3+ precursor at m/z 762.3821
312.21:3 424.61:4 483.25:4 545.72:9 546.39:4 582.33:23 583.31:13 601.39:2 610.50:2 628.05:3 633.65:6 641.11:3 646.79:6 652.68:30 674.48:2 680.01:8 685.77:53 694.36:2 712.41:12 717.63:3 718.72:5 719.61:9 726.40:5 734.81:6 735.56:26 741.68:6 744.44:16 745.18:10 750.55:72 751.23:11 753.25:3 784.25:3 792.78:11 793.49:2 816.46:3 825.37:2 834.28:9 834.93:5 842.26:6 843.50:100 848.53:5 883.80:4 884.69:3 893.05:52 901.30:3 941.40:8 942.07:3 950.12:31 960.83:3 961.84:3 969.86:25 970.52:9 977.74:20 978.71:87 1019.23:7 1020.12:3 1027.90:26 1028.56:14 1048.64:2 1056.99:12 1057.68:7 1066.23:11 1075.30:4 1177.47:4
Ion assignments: 712.41 (y6+), 848.53 (y7+), 977.74 (y8+), 545.72 (y9++), 610.50 (y10++), 735.56 (y12++), 792.78 (y13++), 843.50 (y14++), 893.05 (y15++), 950.12 (y16++), 978.71 (y17++), 652.68 (y17+++), 1027.90 (y18++), 685.77 (y18+++), 816.46 (b8+), 1066.23 (b19++), 694.36 (y6-H2O+), 312.21 (b3-H2O+), 483.25 (b5-H2O+), 582.33 (b6-H2O+), 1056.99 (b19-H2O++), 719.61 (b13++ or y19+++)
Candidates, best first:
1. ETVGNVTDNK[+8.0142]ELEK[+8.0142]EGQQDK[+8.0142] (99%)
PTMs: a heavy SILAC label on K10, a heavy SILAC label on K14 and a heavy SILAC label on K20 | Calculated monoisotopic mass: 2284.1245 Da | Error: -0.0 ppm | Intensity explained: 63% | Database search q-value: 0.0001 | Source protein: UPF0337 protein SAV1625 (SAV1625, Q99TM4) | Protein positions: 16-35 | Measured neutral mass: 2284.124 Da | Order not shown by the fragments: E1-T2, N9-K10, E15-D19

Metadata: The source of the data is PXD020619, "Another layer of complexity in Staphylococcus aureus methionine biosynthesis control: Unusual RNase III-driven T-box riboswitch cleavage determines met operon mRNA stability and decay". The sample was prepared from Staphylococcus aureus subsp. aureus str. Newman. The proteins underwent trypsin digestion. Ions fragmented via CID. MS2 resolution: low (0.5 m/z tolerance).